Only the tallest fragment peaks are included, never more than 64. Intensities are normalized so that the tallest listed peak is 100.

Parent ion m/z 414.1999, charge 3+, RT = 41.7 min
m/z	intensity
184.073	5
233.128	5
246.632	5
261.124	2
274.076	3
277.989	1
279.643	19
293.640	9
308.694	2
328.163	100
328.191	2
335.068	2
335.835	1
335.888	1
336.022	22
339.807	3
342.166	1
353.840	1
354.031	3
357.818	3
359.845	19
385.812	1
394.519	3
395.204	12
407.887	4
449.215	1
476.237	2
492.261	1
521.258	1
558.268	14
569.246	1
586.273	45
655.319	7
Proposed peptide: YREHPYGRY - confident
PTMs: none
Formula: C57H77N17O15
Monoisotopic mass: 1239.5785 Da
Precursor error: -0.5 ppm
Matched intensity: 72%
Backbone bonds with an ion: 5 of 8
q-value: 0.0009
Precursor neutral mass: 1239.578 Da
Order not fixed by the main ion series: R2-E3, G7-Y9
Assignments:
int(PY-CO) 233.13
int(PY) 261.12
b4^2 293.64
y5^2 328.16
b5^2 342.17
y8^3 359.85
y3 395.20
b3 449.22
b8-H2O^2 521.26
y4 558.27
b4-NH3 569.25
b4 586.27
y5 655.32

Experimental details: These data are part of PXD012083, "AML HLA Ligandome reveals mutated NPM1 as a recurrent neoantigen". The sample was prepared from Homo sapiens. Experimental condition: material: peripheral blood mononuclear cells; clinical group: acute myeloid leukemia; extract: HLA-bound peptides (immunoprecipitation). The peptides under study were measured in the absence of a protease digestion step. Fragmentation was carried out by CID.